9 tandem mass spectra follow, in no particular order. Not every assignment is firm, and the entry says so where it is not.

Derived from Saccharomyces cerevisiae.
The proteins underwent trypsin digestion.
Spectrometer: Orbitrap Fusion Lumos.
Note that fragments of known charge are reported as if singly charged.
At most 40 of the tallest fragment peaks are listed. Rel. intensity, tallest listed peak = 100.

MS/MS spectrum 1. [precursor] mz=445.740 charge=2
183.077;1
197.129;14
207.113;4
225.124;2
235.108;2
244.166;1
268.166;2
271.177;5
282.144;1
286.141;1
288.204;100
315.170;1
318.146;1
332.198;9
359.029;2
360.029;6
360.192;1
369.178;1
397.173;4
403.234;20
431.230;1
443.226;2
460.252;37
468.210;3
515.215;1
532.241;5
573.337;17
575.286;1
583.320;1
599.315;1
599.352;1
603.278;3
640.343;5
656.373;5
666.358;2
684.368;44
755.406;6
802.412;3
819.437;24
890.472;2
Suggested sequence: AYT(-18.01)IGDIR - 0.90
Measured neutral mass: 889.465 Da
Peak annotations:
T(-18.01)I internal	197.129
a2	207.113
b2	235.108
y2-NH3	271.177
IGD internal	286.141
y2	288.204
b3	318.146
YT(-18.01)I internal	360.192
T(-18.01)IGD internal	369.178
y3	403.234
b4	431.230
y4-NH3	443.226
y4	460.252
y5	573.337
a6	575.286
b6	603.278
y6	656.373
y7-NH3	802.412
y7	819.437
p	890.472

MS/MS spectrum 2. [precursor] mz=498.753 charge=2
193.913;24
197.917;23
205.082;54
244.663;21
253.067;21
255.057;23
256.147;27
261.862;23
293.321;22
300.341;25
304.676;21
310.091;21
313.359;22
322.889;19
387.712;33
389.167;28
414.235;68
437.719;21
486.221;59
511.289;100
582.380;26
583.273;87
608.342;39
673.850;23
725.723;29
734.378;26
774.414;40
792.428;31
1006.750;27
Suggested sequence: KADVPPPSAD - 0.75
Measured neutral mass: 995.491 Da
Peak annotations:
y2	205.082
b5²⁺	256.147
b6²⁺	304.676
b8-H2O²⁺	387.712
y4	389.167
b4	414.235
y5	486.221
b5	511.289
y6	583.273
b6	608.342
b8-H2O	774.414
b8	792.428

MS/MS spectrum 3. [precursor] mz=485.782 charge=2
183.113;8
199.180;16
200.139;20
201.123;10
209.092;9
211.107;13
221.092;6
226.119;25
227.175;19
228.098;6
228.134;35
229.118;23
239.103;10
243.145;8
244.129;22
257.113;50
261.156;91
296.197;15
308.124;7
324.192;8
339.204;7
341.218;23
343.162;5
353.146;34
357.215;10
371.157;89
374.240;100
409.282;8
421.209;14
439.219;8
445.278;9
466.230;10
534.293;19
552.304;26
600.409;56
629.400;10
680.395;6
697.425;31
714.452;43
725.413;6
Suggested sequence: (+27.99)-DLNLILNK - 0.85
Measured neutral mass: 969.549 Da
Peak annotations:
LI-CO internal	199.180
LN-CO internal	200.139
LI internal	227.175
LN internal	228.134
a2	229.118
b2-H2O	239.103
y2-H2O	243.145
y2-NH3	244.129
b2	257.113
y2	261.156
LNL internal	341.218
a3	343.162
b3-H2O	353.146
y3-NH3	357.215
b3	371.157
y3	374.240
b4-H2O	466.230
y5	600.409
y6-NH3	697.425
y6	714.452

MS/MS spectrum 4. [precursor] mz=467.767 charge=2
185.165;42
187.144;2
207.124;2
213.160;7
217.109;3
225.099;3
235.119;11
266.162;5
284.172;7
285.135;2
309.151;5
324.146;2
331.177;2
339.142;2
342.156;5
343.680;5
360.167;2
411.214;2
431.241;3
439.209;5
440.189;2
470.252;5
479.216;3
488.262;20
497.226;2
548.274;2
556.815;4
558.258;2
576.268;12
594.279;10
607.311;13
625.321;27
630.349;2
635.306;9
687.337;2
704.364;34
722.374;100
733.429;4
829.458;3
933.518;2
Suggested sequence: VIPHGFHK - 0.99
Measured neutral mass: 933.519 Da
Peak annotations:
a2	185.165
PH-CO internal	207.124
b2	213.160
PH internal	235.119
y2-H2O	266.162
y2	284.172
FH internal	285.135
HGF internal	342.156
y3	431.241
PHGF internal	439.209
y4-H2O	470.252
HGFH internal	479.216
y4	488.262
PHGFH internal	576.268
y5	625.321
y6	722.374

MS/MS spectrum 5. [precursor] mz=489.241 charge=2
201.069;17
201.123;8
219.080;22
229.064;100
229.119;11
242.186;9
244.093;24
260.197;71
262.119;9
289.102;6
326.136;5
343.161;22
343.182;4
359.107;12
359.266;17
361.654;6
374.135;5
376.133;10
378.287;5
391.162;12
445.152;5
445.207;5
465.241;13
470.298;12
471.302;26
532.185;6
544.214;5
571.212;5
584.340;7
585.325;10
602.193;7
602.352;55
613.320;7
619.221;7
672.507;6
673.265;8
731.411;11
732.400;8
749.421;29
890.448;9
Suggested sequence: D(-18.01)MFNEVLK - 0.90
Measured neutral mass: 976.467 Da
Peak annotations:
a2	201.069
EV-CO internal	201.123
b2	229.064
EV internal	229.119
y2-H2O	242.186
NE internal	244.093
y2	260.197
FN internal	262.119
NEV internal	343.161
y3	359.266
b3	376.133
FNE internal	391.162
y4-H2O	470.298
y5-H2O	584.340
y5-NH3	585.325
b5-NH3	602.193
y5	602.352
b5	619.221
y6-H2O	731.411
y6-NH3	732.400
y6	749.421

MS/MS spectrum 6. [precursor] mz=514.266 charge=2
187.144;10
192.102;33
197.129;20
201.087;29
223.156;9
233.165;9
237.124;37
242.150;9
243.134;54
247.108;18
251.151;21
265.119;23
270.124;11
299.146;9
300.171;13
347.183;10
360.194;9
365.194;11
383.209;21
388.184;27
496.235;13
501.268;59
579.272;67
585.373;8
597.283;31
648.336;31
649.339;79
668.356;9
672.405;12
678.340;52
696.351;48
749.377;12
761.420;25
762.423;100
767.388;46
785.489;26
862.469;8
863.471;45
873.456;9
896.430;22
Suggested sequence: HLNMTVAEL - 0.99
Measured neutral mass: 1026.517 Da
Peak annotations:
a2	223.156
y2-H2O	243.134
b2	251.151
b5²⁺	299.146
b3-H2O	347.183
b3	365.194
b4	496.235
b5-H2O	579.272
b5	597.283
a6	668.356
b6-H2O	678.340
b6	696.351
b7-H2O	749.377
b7	767.388
b8	896.430

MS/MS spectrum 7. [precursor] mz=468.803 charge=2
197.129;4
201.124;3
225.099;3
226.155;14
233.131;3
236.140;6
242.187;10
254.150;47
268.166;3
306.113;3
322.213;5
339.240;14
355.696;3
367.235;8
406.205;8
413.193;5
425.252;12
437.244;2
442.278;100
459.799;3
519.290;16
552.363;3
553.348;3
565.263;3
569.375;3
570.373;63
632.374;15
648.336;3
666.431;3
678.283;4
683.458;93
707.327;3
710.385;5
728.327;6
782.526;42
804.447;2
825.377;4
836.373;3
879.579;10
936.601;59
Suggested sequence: GPVLKPGLR - 0.99
Measured neutral mass: 935.591 Da
Peak annotations:
PV internal	197.129
a3	226.155
b3-H2O	236.140
LK internal	242.187
b3	254.150
PGL internal	268.166
a4	339.240
b4	367.235
y4-NH3	425.252
y4	442.278
p-H2O²⁺	459.799
y5-NH3	553.348
y5	570.373
b7-NH3	632.374
y6-NH3	666.431
y6	683.458
y7	782.526
y8	879.579
p	936.601

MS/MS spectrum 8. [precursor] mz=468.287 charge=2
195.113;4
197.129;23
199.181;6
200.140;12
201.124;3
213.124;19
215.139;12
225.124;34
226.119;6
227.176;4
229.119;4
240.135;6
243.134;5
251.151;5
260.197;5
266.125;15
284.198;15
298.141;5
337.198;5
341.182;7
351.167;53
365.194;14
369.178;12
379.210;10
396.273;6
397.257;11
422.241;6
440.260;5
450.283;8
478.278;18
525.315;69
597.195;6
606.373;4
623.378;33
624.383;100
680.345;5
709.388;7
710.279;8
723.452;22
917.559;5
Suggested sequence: (+27.99)-LAVVGAHLK - 0.85
Measured neutral mass: 934.559 Da
Peak annotations:
b2-H2O	195.113
b2	213.124
HL internal	251.151
y2	260.197
GAH internal	266.125
a3	284.198
VGAH internal	365.194
GAHL internal	379.210
y3	397.257
y4-H2O	450.283
y5	525.315
y6	624.383
y7	723.452

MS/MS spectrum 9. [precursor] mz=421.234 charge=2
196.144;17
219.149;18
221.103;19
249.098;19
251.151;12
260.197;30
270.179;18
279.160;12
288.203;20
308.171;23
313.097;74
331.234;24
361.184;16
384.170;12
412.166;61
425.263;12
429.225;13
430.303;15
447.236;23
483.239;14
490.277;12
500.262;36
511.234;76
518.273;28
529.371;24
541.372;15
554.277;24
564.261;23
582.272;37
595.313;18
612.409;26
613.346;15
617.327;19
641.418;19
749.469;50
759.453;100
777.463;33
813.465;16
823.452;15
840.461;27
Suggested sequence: (+27.99)-HM(+15.99)VVALK - 0.90
Measured neutral mass: 840.453 Da
Peak annotations:
b2-CH4SO	249.098
y2	260.197
VVA internal	270.179
b2	313.097
y3	331.234
a3	384.170
b3	412.166
y4	430.303
b4-CH4SO	447.236
a4	483.239
b4	511.234
b5-CH4SO	518.273
y5	529.371
a5	554.277
b5-H2O	564.261
b5	582.272
y6-CH4SO	612.409